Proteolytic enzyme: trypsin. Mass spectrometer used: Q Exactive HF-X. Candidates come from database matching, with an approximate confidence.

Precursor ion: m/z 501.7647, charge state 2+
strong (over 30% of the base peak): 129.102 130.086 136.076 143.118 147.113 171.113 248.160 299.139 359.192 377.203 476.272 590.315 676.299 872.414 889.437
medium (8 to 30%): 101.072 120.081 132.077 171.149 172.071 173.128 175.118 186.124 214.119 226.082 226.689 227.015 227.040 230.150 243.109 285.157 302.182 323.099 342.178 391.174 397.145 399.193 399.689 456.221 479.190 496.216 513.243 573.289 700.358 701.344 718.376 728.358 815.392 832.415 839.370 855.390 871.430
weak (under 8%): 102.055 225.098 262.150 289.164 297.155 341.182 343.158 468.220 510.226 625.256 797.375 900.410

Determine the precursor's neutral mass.
The neutral mass is 1001.515 Da, from (m/z − 1.00728) × 2.

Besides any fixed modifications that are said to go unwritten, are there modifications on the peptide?
None to report.

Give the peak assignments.
147.113 = y(1), 248.160 = y(2), 377.203 = y(3), 476.272 = y(4), 590.315 = y(5), 718.376 = y(6), 832.415 = y(7), 889.437 = y(8), 171.113 = b(2), 285.157 = b(3), 129.102 = y(1)-H2O, 130.086 = y(1)-NH3, 230.150 = y(2)-H2O, 359.192 = y(3)-H2O, 573.289 = y(5)-NH3, 700.358 = y(6)-H2O, 701.344 = y(6)-NH3, 815.392 = y(7)-NH3, 871.430 = y(8)-H2O, 872.414 = y(8)-NH3, 510.226 = b(5)-NH3, 143.118 = a(2), 172.071 = internal GN, 186.124 = internal NV-CO, 214.119 = internal NV, 243.109 = internal NQ, 342.178 = internal QNV, 456.221 = internal NQNV, 101.072 = imm(Q), 102.055 = imm(E)

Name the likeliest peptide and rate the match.
* LGNQNVETK, 99%

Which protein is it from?
m-AAA protease-interacting protein 1, mitochondrial (MAIP1, Q8WWC4), residues 250 to 258.

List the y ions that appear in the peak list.
y1, y2, y3, y4, y5, y6, y7 and y8.

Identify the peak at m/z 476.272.
The m/z 476.272 peak is y(4), meaning the last 4 residues (VETK), charge 1+.